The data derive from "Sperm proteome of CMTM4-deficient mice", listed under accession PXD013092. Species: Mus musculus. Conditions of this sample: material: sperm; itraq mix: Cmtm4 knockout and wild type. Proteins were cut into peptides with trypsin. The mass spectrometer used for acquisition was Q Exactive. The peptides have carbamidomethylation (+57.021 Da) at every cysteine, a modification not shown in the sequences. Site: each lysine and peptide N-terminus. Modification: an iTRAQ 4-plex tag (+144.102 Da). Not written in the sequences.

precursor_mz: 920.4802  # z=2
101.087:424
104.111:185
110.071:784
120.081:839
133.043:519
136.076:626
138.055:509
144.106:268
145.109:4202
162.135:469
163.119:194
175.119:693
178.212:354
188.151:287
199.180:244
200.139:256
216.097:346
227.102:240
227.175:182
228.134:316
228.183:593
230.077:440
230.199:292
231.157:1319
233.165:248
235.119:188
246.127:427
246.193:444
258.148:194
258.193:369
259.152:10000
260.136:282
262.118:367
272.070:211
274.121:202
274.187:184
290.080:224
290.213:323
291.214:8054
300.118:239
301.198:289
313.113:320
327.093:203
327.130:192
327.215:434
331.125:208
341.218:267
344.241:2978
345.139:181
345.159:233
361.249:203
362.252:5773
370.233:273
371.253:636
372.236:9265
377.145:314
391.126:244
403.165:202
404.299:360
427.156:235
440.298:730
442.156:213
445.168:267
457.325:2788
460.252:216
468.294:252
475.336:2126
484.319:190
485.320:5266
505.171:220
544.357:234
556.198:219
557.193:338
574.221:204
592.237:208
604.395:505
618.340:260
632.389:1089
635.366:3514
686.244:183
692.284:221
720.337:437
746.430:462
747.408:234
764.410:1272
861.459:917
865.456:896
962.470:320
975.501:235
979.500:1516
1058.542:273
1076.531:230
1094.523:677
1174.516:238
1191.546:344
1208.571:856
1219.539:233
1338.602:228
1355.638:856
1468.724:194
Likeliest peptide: NLLFNDNTECLAK
How sure: almost certain
Formula: C74[13C]6H130N20[15N]2O25S | Explained intensity: 82%
Identified fragments: 120.081 -> Imm-F, 133.043 -> Imm-C(cam), 145.109 -> intact tag, 199.180 -> LL-CO internal, 216.097 -> NT internal, 227.175 -> LL internal, 230.077 -> ND internal, 231.157 -> a1, 246.127 -> CL-CO internal, 259.152 -> b1, 262.118 -> FN internal, 272.070 -> EC-H2O internal, 274.121 -> CL internal, 274.187 -> y1-NH3, 290.080 -> EC internal, 291.214 -> y1, 313.113 -> DNT-H2O internal, 327.130 -> NTE-H2O internal, 331.125 -> DNT internal, 344.241 -> a2, 345.139 -> NTE internal, 345.159 -> CLA internal, 362.252 -> y2, 372.236 -> b2, 377.145 -> FND internal, 391.126 -> TEC internal, 403.165 -> ECL internal, 445.168 -> NDNT internal, 457.325 -> a3, 468.294 -> b3-NH3, 475.336 -> y3, 485.320 -> b3, 505.171 -> NTEC internal, 604.395 -> a4, 618.340 -> y4-NH3, 632.389 -> b4, 635.366 -> y4, 746.430 -> b5, 764.410 -> y5, 861.459 -> b6, 865.456 -> y6, 962.470 -> y7-NH3, 975.501 -> b7, 979.500 -> y7, 1058.542 -> b8-H2O, 1094.523 -> y8, 1191.546 -> y9-NH3, 1208.571 -> y9, 1338.602 -> y10-NH3, 1355.638 -> y10, 1468.724 -> y11